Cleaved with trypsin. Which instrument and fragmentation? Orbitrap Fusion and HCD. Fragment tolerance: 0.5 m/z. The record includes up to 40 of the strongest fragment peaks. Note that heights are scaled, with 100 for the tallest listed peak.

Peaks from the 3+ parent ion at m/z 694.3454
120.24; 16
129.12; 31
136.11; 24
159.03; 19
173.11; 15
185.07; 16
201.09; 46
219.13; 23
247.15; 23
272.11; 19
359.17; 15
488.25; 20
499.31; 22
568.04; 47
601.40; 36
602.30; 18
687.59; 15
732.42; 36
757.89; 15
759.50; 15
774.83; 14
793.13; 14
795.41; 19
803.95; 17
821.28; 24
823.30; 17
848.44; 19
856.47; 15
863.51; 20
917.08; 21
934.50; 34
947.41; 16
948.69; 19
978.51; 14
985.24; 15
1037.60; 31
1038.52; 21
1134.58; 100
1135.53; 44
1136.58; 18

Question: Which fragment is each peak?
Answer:
| m/z | ion |
|---|---|
| 120.24 | Imm-F |
| 219.13 | a2 |
| 247.15 | b2 |
| 359.17 | y3 |
| 488.25 | y4 |
| 568.04 | y10(2+) |
| 601.40 | y5 |
| 602.30 | y5 iso1 |
| 687.59 | y13-H2O(2+) |
| 732.42 | y6 |
| 795.41 | y15-H2O(2+) |
| 848.44 | b9 |
| 863.51 | y7 |
| 934.50 | y8 |
| 947.41 | b10 |
| 1037.60 | y9 |
| 1038.52 | y9 iso1 |
| 1134.58 | y10 |
| 1135.53 | y10 iso1 |

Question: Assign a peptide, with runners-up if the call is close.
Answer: VFVGATDSAVPCAMMLELAR (99%)

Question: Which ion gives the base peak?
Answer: m/z 1134.58 is due to y10, that is, the last 10 residues (PCAMMLELAR), charge 1+.